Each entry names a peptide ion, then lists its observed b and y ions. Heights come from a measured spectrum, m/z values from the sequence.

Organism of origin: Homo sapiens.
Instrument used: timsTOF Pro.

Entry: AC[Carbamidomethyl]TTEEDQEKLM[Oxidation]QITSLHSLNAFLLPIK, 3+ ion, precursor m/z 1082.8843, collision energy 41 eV
357.250[100] (y3)
434.170[35] (b4)
470.334[96] (y4)
790.832[94] (b13++)
915.566[35] (y8)
935.341[60] (b8)
1028.087[50] (y18++)
1028.650[16] (y9)
1064.384[54] (b9)
1066.485[97] (b18++)
1115.682[40] (y10)
1252.741[56] (y11)
1332.618[71] (b23++)

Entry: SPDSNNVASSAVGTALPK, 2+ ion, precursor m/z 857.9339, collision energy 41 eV
244.166[75] (y2)
300.119[100] (b3)
357.250[25] (y3)
387.151[39] (b4)
428.287[51] (y4)
501.194[53] (b5)
529.334[22] (y5)
586.356[29] (y6)
615.237[33] (b6)
685.424[34] (y7)
714.305[51] (b7)
756.461[35] (y8)
785.342[35] (b8)
843.493[25] (y9)
930.525[64] (y10)
1001.563[40] (y11)
1030.444[41] (b11)
1100.631[35] (y12)
1129.512[25] (b12)
1214.674[19] (y13)
1471.702[33] (b16)

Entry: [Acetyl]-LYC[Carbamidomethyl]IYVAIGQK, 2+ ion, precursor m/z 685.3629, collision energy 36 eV
275.171[69] (y2)
319.165[31] (b2)
332.193[51] (y3)
445.277[41] (y4)
479.196[37] (b3)
516.314[40] (y5)
592.280[35] (b4)
615.382[40] (y6)
755.343[8] (b5)
778.446[100] (y7)
854.412[29] (b6)
891.530[27] (y8)
1051.560[55] (y9)
1095.554[27] (b9)
1214.624[15] (y10)

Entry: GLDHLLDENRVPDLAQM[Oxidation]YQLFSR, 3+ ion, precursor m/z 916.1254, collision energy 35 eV
262.151[42] (y2)
409.219[14] (y3)
423.199[28] (b4)
522.303[34] (y4)
536.283[36] (b5)
582.294[100] (b10++)
631.828[32] (b11++)
649.367[25] (b6)
650.362[31] (y5)
737.868[40] (b13++)
742.864[50] (y12++)
764.394[40] (b7)
794.410[25] (b14++)
813.425[30] (y6)
829.928[36] (b15++)
893.436[14] (b8)
893.958[44] (b16++)
927.470[34] (y15++)
960.461[24] (y7)
991.991[36] (y16++)
1049.007[30] (b18++)
1049.505[29] (y17++)
1088.519[26] (y8)
1106.047[31] (y18++)
1113.036[21] (b19++)
1162.589[29] (y19++)
1163.580[26] (b10)
1243.113[46] (b21++)

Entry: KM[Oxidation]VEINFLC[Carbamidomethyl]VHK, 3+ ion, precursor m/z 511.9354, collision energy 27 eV
252.628[51] (b4++)
276.138[28] (b2)
284.172[64] (y2)
366.191[43] (b6++)
375.206[99] (b3)
383.240[39] (y3)
402.215[28] (y6++)
439.726[33] (b7++)
496.268[14] (b8++)
504.249[44] (b4)
515.779[34] (y8++)
543.271[98] (y4)
580.300[20] (y9++)
617.333[100] (b5)
629.834[19] (y10++)
656.355[74] (y5)
694.347[34] (b11++)
703.352[7] (y11++)
731.376[22] (b6)
803.423[27] (y6)
878.444[11] (b7)
991.528[5] (b8)
1030.550[12] (y8)
1151.559[5] (b9)

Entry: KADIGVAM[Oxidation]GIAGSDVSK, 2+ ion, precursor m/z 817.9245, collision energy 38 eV
234.145[48] (y2)
315.166[74] (b3)
333.213[51] (y3)
428.250[63] (b4)
448.240[38] (y4)
485.272[100] (b5)
535.272[39] (y5)
584.340[88] (b6)
592.294[55] (y6)
655.377[30] (b7)
663.331[70] (y7)
776.415[38] (y8)
802.413[48] (b8)
833.436[27] (y9)
859.434[10] (b9)
972.518[31] (b10)
980.472[29] (y10)
1043.555[37] (b11)
1051.509[58] (y11)
1100.577[24] (b12)
1150.577[55] (y12)
1187.609[18] (b13)
1207.599[37] (y13)
1302.636[77] (b14)
1320.683[22] (y14)
1401.704[34] (b15)
1435.710[31] (y15)
1488.736[19] (b16)